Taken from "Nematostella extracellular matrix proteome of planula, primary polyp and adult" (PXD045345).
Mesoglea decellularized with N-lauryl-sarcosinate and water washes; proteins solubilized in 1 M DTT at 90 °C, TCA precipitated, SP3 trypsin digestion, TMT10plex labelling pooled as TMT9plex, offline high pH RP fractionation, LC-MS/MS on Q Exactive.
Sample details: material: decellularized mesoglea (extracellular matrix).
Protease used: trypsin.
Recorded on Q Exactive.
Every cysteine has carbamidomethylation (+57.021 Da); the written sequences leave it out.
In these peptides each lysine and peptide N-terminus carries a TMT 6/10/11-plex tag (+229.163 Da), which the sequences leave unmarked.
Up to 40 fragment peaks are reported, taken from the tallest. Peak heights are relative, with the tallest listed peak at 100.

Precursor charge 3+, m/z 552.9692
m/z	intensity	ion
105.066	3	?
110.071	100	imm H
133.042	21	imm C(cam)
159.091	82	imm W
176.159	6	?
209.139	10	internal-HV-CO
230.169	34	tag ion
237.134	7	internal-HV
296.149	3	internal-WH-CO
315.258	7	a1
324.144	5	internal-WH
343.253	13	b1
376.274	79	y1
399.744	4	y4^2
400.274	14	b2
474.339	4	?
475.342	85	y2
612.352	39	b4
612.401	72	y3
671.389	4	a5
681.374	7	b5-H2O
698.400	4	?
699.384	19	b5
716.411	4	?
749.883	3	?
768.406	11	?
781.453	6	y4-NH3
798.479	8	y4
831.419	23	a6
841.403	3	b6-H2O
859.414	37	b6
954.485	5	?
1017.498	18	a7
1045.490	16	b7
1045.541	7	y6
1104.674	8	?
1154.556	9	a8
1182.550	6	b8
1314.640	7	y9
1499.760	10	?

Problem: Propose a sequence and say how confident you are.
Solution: LGPDSCWHVK
How sure: 0.99

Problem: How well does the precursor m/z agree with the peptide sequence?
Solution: The mass error is -0.1 ppm, as the calculated m/z is 552.9693.

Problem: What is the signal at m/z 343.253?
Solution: It is b1 at m/z 343.253: the first residue (L), charge 1+.

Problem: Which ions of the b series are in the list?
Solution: b1, b2, b4, b5, b6, b7 and b8.